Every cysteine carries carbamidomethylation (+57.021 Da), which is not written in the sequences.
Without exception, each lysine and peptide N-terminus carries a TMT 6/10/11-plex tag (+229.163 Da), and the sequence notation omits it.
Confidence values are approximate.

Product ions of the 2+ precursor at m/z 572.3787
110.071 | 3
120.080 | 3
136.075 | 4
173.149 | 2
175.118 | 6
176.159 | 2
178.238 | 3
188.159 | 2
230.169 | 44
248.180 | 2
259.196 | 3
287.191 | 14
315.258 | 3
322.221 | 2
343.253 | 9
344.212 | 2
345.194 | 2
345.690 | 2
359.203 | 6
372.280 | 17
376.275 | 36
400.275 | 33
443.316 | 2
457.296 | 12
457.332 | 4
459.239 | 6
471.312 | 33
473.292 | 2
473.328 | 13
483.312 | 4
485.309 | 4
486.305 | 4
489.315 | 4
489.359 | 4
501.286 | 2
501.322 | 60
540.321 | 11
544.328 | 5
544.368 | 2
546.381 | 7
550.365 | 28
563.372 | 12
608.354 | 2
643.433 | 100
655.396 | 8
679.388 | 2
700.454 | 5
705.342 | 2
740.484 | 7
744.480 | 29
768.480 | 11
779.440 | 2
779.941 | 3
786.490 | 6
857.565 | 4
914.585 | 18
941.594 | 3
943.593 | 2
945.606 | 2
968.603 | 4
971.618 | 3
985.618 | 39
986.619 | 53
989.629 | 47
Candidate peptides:
- GLTPGLK (99%)
Mods: only the fixed ones; Chemical formula: C47[13C]8H96N10[15N]2O13; Monoisotopic mass: 1142.7429 Da; Bond coverage: 6 of 6; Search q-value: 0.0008; Taxon: Felis catus; Precursor neutral mass: 1142.743 Da; Order not shown by the fragments: none
What each peak is:
| m/z | ion |
|---|---|
| 376.275 | y1+ +K |
| 489.359 | y2+ +L |
| 546.381 | y3+ +G |
| 643.433 | y4+ +P |
| 322.221 | y4++ |
| 744.480 | y5+ +T |
| 857.565 | y6+ +L |
| 287.191 | b1+ +G |
| 400.275 | b2+ +L |
| 501.322 | b3+ +T |
| 655.396 | b5+ +PG |
| 768.480 | b6+ +L |
| 483.312 | b3-H2O+ |
| 259.196 | a1+ |
| 372.280 | a2+ |
| 473.328 | a3+ |
| 740.484 | a6+ |
| 563.372 | precursor-H2O++ |
| 230.169 | tag ion |

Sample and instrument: Organism: Felis catus. The study profiles metabolic reprogramming in the kidneys of domestic cats with spontaneous chronic kidney disease, comparing healthy controls, early-stage (IRIS 1/2) and late-stage (IRIS 3/4) CKD. Renal cortex and medulla proteomes were measured with TMT 6-plex multiplexing, with pooled reference channels in every set, alongside serum metabolomics and tissue RNA-seq. Conditions of this sample: material: kidney cortex. Enzyme: trypsin. Instrument for these spectra: Orbitrap Fusion Lumos.